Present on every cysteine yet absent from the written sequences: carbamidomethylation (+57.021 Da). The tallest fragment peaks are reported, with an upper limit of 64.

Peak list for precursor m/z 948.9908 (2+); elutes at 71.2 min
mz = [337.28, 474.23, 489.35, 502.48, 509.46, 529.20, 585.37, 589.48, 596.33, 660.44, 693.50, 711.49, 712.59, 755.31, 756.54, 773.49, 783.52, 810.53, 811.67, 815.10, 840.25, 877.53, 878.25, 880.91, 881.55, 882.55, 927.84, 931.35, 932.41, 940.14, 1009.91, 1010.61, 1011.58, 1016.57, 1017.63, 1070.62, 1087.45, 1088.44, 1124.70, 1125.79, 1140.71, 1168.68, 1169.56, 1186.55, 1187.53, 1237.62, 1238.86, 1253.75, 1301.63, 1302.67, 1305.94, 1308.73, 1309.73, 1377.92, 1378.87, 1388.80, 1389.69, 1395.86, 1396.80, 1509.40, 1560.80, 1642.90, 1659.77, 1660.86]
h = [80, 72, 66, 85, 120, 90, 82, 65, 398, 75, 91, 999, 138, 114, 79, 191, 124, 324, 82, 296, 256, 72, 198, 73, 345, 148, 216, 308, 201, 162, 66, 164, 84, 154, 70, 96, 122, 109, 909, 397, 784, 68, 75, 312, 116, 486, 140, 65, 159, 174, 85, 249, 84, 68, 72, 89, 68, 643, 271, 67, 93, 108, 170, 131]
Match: FALGISAINEAVDSGDVGR[+6.0201]
Probability: 0.99
Modified residues: a heavy SILAC label on R19
Calculated monoisotopic mass: 1895.9684 Da
Error: -0.7 ppm
Cleavages seen: 14 of 18
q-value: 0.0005
Protein: Ras GTPase-activating-like protein IQGAP1 (Iqgap1, Q9JKF1)
Residues: 623-641
Neutral mass: 1895.967 Da
Residues whose order the peaks leave open: F1-A2, G4-I5, G15-D16, G18-R19
Marked peaks: y_7 (711.49); y_11 (1124.70); y_14 (1395.86); y_12 (1237.62); y_6 (596.33); y_11 M+1 (1125.79); y_9 (881.55); y_8 (810.53); b_12 (1186.55); y_14 M+1 (1396.80); y_17++ (840.25); y_13 (1308.73); b_8 (773.49); b_17 (1659.77); y_10 (1010.61); prec-H2O++ (940.14); b_13 (1301.63); b_10 (1016.57); y_9 M+1 (882.55); y_7 M+1 (712.59); b_17 M+1 (1660.86); y_16++ (783.52); b_11 (1087.45); y_5 (509.46); b_12 M+1 (1187.53); b_8-H2O or y_15++ (755.31); b_17-NH3 (1642.90); b_11-NH3 (1070.62); b_16 (1560.80); y_7-H2O (693.50); b_14 (1388.80); b_5 (502.48); y_13 M+1 (1309.73); y_10 M+1 (1011.58); y_8 M+1 (811.67); y_3 (337.28); b_12-NH3 (1169.56); b_7 (660.44); a_5 (474.23); y_14-NH3 (1378.87); b_10 M+1 (1017.63); b_12-H2O (1168.68); y_14-H2O (1377.92); b_14 M+1 (1389.69); b_6 (589.48)

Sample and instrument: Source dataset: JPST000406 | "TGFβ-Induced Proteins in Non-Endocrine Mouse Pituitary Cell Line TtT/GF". Taxonomy: Mus musculus. Enzyme: trypsin. The instrument used was LTQ Orbitrap. MS2 resolution: low (0.5 m/z tolerance).